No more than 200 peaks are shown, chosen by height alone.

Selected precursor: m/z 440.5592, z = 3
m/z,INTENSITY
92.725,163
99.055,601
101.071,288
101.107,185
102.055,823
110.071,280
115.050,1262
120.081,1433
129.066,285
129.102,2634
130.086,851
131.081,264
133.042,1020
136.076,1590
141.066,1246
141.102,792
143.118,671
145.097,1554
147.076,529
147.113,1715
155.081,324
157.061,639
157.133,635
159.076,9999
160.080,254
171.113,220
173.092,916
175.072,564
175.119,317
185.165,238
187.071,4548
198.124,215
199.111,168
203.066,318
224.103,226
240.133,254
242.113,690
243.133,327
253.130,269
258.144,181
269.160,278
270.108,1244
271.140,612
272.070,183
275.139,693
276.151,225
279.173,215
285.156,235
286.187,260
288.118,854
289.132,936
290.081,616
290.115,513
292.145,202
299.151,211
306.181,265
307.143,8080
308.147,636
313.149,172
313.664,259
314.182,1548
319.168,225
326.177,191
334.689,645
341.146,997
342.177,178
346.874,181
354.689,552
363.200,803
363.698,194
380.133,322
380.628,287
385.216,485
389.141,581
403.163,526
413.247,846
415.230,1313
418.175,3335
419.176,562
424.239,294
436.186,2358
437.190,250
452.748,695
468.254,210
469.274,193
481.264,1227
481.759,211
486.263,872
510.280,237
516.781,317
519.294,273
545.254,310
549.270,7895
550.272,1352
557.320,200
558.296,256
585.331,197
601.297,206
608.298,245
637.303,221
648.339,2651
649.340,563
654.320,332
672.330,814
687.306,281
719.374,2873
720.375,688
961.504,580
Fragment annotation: 147.113 y1, 307.143 y2, 436.186 y3, 549.270 y4, 275.139 y4^2+, 648.339 y5, 719.374 y6, 481.264 y7^2+, 516.781 y8^2+, 187.071 b2, 288.118 b3, 601.297 b5, 672.330 b6, 129.102 y1-18, 130.086 y1-17, 289.132 y2-18, 290.115 y2-17, 418.175 y3-18, 558.296 y9-18^2+, 270.108 b3-18, 341.146 b4-18, 292.145 b5-18^2+, 654.320 b6-18, 159.076 a2, 143.118 internal AV-28, 145.097 internal AT-28, 155.081 internal AT-18, 171.113 internal AV, 173.092 internal AT, 243.133 internal LE, 272.070 internal EC[Carbamidomethyl]-18, 286.187 internal AK[GG]-28, 290.081 internal EC[Carbamidomethyl], 314.182 internal AK[GG], 403.163 internal LEC[Carbamidomethyl], 415.230 internal TAK[GG], 486.263 internal ATAK[GG], 101.107 K immonium, 102.055 E immonium, 133.042 C(cam) immonium, 160.080 a2 isotope, 308.147 y2 isotope, 419.176 y3-18 isotope, 437.190 y3 isotope, 550.272 y4 isotope, 649.340 y5 isotope, 720.375 y6 isotope
Top candidate: DATAK[GG]AVLEC[Carbamidomethyl]K - 99%
Modifications: a diglycine remnant of ubiquitin on K5 and carbamidomethylation on C10; Molecular formula: C54H94N16O20S; Theoretical neutral mass: 1318.6551 Da; Precursor error: +0.5 ppm; Explained intensity: 74%; Backbone bonds with an ion: 9 of 10

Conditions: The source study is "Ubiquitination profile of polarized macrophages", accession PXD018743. The biological source of the sample is Mus musculus. Urea lysis, DTT reduction, iodoacetamide alkylation, trypsin digestion, C18 desalting, K-ε-GG antibody enrichment (PTMScan); nanoLC on 30 cm C18 column, Q Exactive Plus data-dependent top 10, positive mode. Recorded for this sample: material: macrophages; treatment: lipopolysaccharide; extract: K-ε-GG ubiquitin remnant peptide enrichment. Protease: trypsin. Method used for fragmentation: HCD.